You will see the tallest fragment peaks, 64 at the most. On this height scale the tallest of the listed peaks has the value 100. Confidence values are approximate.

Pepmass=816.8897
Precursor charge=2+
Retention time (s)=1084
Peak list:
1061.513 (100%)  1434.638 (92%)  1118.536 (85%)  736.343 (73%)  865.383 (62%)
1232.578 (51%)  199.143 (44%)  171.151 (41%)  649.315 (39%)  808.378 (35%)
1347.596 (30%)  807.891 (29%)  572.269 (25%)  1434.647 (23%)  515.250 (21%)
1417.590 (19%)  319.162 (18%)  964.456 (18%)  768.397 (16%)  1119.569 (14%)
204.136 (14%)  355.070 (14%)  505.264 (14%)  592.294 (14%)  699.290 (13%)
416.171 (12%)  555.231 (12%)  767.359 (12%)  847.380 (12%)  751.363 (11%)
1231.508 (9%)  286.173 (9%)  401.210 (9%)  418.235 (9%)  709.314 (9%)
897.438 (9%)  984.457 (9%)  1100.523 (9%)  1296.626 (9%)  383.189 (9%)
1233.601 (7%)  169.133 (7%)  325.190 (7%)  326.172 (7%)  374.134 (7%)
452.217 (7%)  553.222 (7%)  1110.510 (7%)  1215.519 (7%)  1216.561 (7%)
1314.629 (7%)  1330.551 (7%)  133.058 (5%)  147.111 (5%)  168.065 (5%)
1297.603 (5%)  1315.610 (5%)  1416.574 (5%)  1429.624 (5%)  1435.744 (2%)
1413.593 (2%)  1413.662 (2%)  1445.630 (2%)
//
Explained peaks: y11 1061.513, y15 1434.638, y12 1118.536, y8 736.343, y9 865.383, y13 1232.578, b2 199.143, a2 171.151, y7 649.315, precursor-NH3^2+ 808.378, y14 1347.596, precursor-H2O^2+ 807.891, b6 572.269, b5 515.250, y15-NH3 1417.590, y3 319.162, y10 964.456, b8 768.397, y2 204.136, y5 505.264, y6 592.294, b6-NH3 555.231, y16^2+ 767.359, y9-H2O 847.380, b8-NH3 751.363, b3 286.173, b4 401.210, y4 418.235, y15-NH3^2+ 709.314, b9 897.438, b10 984.457, y12-H2O 1100.523, b14-H2O 1296.626, b4-H2O 383.189, int(PVE) 326.172, int(SDNG) 374.134, b12-H2O 1110.510, b14 1314.629, y14-NH3 1330.551, y1 147.111, b14-NH3 1297.603, b15 1429.624
First choice: VVSDNGPVESGSSVDGK
Probability correct: 99%
Modified residues: none
Elemental formula: C66H109N19O29
Theoretical neutral mass: 1631.7639 Da
Mass error: +0.6 ppm
Intensity explained: 86%
Cleavages seen: 16 of 16
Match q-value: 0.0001
Protein's organism: Actinidia chinensis
Order taken from the database: none

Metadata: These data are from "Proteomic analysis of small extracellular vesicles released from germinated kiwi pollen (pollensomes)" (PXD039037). Organism(s): Actinidia chinensis. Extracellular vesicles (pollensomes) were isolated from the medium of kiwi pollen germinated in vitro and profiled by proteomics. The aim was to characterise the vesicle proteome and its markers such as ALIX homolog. EVs pelleted by ultracentrifugation (100000 g) from germination medium, lysed in RIPA, S-trap trypsin digestion, RP-HPLC (C18 microflow) on TripleTOF 6600+, data-dependent acquisition (Top 30). Sample details: material: extracellular vesicles from pollen; treatment: germinated pollen; medium: germination medium (10% sucrose, boric acid, calcium nitrate). Proteolytic enzyme: trypsin. The spectra were recorded on TripleTOF 6600.